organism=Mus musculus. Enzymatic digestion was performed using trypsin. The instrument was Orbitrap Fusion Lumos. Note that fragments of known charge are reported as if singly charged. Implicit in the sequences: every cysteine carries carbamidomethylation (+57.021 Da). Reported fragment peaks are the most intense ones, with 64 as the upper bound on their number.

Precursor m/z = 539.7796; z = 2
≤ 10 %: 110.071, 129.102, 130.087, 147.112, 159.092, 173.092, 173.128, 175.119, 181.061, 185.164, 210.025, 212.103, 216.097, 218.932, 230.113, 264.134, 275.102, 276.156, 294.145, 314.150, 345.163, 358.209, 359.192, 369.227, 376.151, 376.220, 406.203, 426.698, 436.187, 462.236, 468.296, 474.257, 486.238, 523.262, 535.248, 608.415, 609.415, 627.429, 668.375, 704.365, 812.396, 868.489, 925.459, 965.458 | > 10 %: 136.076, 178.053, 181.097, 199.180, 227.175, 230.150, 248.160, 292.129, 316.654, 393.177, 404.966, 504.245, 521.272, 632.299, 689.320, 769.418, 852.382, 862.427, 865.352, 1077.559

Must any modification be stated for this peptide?
Negative.

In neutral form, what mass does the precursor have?
Taking the proton mass 1.00728 off the m/z and then multiplying by 2 gives 1077.545 Da.

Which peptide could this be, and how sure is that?
  LLYGPESSGR (99%)

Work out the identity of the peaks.
136.076,imm Y
175.119,y1
199.180,a2
227.175,b2
316.654,y6(2+)
345.163,y7(2+)
406.203,y4
426.698,y8(2+)
535.248,y5
632.299,y6
689.320,y7
852.382,y8
965.458,y9

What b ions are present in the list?
b2.